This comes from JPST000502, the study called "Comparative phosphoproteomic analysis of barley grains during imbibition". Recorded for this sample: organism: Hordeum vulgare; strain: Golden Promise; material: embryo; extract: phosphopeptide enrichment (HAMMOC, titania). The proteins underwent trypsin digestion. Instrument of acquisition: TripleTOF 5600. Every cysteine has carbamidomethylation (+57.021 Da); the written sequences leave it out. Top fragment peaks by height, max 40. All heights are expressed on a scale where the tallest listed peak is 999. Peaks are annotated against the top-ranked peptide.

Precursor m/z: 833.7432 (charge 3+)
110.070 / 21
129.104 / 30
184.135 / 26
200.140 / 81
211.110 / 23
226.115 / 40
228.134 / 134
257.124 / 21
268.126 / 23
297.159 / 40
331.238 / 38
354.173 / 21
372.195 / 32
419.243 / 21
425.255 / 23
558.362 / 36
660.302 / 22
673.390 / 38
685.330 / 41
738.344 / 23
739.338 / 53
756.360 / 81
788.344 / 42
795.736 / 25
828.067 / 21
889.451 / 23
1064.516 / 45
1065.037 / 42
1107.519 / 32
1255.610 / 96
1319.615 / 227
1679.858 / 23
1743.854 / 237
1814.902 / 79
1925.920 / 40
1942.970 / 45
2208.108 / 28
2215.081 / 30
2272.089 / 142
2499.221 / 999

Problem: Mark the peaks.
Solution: 129.104 is y1-18; 200.140 is a2; 211.110 is b2-17; 228.134 is b2; 257.124 is int. QQ; 268.126 is b3-17; 331.238 is y3; 354.173 is b4-18; 372.195 is b4; 558.362 is y5; 660.302 is y12^2; 673.390 is y6; 685.330 is b7; 738.344 is b8-18; 739.338 is b8-17; 756.360 is b8; 828.067 is prec-17^3; 889.451 is y8; 1064.516 is y20^2; 1107.519 is y10; 1255.610 is y12-64; 1319.615 is y12; 1679.858 is y16-64; 1743.854 is y16; 1814.902 is y17; 1925.920 is y18-17; 1942.970 is y18; 2215.081 is y21; 2272.089 is y22; 2499.221 is prec

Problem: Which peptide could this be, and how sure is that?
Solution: NLGSGQQAPQAKPDAM(ox)TDDQVALK 99%

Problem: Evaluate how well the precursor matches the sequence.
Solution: Calculated m/z 833.7430 implies an error of +0.3 ppm.